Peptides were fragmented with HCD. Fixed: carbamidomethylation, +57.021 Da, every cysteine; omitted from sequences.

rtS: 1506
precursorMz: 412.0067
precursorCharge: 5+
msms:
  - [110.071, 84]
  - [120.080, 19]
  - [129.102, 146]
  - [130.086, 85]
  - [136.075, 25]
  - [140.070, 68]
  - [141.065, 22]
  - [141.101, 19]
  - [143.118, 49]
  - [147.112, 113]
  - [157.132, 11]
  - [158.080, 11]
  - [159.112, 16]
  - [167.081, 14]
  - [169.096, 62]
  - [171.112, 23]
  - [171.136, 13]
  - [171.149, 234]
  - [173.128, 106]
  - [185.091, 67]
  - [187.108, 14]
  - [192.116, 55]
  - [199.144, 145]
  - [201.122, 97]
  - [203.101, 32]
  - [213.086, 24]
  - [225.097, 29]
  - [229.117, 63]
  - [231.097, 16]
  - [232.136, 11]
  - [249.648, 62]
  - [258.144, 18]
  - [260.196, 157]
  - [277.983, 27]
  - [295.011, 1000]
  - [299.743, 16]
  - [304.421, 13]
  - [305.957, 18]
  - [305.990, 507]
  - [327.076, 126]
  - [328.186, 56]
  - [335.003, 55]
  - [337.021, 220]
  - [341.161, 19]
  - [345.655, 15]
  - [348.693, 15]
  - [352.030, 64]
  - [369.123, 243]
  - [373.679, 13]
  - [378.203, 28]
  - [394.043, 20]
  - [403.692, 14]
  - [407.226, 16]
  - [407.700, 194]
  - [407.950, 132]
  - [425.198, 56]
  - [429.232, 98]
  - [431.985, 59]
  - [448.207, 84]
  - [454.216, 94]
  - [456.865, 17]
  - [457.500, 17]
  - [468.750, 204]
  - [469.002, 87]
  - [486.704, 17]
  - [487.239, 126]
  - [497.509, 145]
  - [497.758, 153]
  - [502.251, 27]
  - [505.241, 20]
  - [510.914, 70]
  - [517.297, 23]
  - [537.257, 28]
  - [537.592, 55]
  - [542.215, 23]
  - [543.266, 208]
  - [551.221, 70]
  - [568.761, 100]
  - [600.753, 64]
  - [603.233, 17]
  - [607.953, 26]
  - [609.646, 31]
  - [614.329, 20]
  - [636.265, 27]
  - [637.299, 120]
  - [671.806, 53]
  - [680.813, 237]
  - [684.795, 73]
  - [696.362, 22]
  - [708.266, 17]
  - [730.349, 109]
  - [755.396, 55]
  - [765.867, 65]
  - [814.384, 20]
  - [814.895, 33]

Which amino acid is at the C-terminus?
It is lysine (K).

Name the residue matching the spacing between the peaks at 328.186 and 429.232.
The peaks are 101.046 apart, matching threonine (T) with residue mass 101.048.

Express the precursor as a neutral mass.
Mass (neutral) 2054.997 Da, computed as (m/z − 1.00728) × 5.

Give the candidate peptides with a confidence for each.
VVETPAVSHDEHTHQEIK
Match confidence: very strong, 99%

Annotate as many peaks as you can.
{"imm H": 110.071, "y1-H2O": 129.102, "y1-NH3": 130.086, "y1": 147.112, "a2": 171.149, "b2": 199.144, "int AVS": 258.144, "y2": 260.196, "b3": 328.186, "y6(2+)": 378.203, "y10(3+)": 425.198, "b4": 429.232, "y11(3+)": 454.216, "y12(3+)": 487.239, "y8-H2O(2+)": 502.251, "y13(3+)": 510.914, "y4": 517.297, "y14(3+)": 543.266, "y10(2+)": 637.299, "y11-H2O(2+)": 671.806, "y11(2+)": 680.813, "y12(2+)": 730.349, "y6": 755.396, "y13(2+)": 765.867, "y14(2+)": 814.384}

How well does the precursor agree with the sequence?
Using the theoretical m/z of 412.0077, one obtains an error of -2.4 ppm.

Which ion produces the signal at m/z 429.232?
The peak at m/z 429.232 is b4: the first 4 residues (VVET), charge 1+.